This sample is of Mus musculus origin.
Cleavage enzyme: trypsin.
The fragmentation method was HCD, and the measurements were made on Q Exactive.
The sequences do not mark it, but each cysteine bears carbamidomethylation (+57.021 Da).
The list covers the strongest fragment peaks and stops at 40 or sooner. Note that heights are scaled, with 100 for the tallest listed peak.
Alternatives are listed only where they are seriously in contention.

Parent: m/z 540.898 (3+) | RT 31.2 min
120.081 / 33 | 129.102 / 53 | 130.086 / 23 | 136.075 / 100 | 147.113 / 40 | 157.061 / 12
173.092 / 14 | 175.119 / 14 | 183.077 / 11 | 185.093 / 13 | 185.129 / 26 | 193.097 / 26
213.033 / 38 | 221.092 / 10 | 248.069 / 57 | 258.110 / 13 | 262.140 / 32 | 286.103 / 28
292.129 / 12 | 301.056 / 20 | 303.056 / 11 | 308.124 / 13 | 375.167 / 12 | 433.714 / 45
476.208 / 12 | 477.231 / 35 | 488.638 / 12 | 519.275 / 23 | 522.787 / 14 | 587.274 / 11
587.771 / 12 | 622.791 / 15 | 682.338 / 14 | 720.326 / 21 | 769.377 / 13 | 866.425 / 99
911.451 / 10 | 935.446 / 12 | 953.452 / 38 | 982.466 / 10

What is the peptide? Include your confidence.
1. SCEAGYSPSYKEDK (confidence 99%)

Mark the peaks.
  129.102 y1-H2O
  130.086 y1-NH3
  136.075 Y immonium
  147.113 y1
  185.093 internal-SP
  193.097 internal-GY-CO
  221.092 internal-GY
  248.069 b2
  258.110 internal-EAG
  262.140 y2
  292.129 internal-AGY
  308.124 internal-GYS
  433.714 y7++
  477.231 y8++
  519.275 y4
  587.274 y10++
  587.771 y10++ M+1
  622.791 y11++
  682.338 y5
  769.377 y6
  866.425 y7
  935.446 y8-H2O
  953.452 y8

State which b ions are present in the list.
b2.

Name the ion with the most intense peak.
The m/z 136.075 peak is Y immonium, meaning the immonium ion of tyrosine.

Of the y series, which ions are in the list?
y1, y2, y4, y5, y6, y7, y8, y10 and y11.